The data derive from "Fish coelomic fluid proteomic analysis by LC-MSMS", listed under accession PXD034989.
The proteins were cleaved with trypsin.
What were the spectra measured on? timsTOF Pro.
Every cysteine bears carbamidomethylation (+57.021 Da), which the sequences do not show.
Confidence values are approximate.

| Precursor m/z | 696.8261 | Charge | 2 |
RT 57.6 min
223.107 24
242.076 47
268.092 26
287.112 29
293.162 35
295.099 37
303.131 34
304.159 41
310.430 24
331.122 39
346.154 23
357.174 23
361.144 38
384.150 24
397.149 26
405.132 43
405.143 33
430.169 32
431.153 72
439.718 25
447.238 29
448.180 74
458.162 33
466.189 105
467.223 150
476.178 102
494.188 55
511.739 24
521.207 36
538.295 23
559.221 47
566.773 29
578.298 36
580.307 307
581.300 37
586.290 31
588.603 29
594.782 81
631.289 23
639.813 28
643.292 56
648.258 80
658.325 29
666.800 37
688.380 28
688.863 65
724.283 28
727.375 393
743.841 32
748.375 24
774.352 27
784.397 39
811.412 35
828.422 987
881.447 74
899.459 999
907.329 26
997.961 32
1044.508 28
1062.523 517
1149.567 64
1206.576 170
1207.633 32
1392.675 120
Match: ADGSYATFLYER
P(correct): 99%
Modified residues: none
Monoisotopic mass: 1391.6357 Da
Explained intensity: 71%
Bonds covered: 8 of 11
Neutral mass: 1391.638 Da
Residues whose order the peaks leave open: A1-D2, G3-S4, E11-R12
Peak annotations:
mz,ion
304.16,y2
467.22,y3
580.31,y4
727.38,y5
828.42,y6
899.46,y7
1062.52,y8
1206.58,y10
331.12,b4
494.19,b5
881.45,y7-H2O
1044.51,y8-H2O
566.77,y9-NH3^2+
594.78,y10-H2O^2+
476.18,b5-H2O
648.26,b7-H2O
303.13,a4
466.19,a5